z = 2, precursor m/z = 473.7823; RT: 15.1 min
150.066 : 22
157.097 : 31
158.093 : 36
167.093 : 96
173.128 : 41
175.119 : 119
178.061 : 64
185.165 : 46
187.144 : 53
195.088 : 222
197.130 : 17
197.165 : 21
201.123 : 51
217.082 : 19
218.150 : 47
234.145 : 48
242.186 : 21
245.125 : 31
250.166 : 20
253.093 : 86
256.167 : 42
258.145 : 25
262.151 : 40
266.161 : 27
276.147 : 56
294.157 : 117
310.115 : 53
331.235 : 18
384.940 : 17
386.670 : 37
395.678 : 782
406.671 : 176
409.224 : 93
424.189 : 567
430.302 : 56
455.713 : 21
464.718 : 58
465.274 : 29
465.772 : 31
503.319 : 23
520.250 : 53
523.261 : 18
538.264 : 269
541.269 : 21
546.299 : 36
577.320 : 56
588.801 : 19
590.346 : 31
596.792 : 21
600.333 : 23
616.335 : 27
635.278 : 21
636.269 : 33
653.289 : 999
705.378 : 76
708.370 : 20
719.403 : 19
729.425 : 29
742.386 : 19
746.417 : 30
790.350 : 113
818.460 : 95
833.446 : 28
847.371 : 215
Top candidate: KLDSGVLSK, fairly confident, 90%
PTMs: none
Chemical formula: C41H75N11O14
Error: +0.6 ppm
Intensity explained: 7%
Backbone bonds with an ion: 6 of 8
Order not fixed by the main ion series: G5-V6, S8-K9
Marked peaks: y2 = 234.145, b2 = 242.186, prec-NH3²⁺ = 465.274, prec-NH3²⁺ 13C = 465.772, y5 = 503.319, y6 = 590.346, b6 = 600.333, y7 = 705.378, y8 = 818.460

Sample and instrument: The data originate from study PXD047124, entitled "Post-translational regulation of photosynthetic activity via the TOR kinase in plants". Taxonomy: Nicotiana benthamiana. Sample details: material: leaf; treatment: biotin labelling; extract: streptavidin enrichment of biotinylated proteins. Proteolysis: trypsin. Mass spectrometer Q Exactive, fragmentation HCD.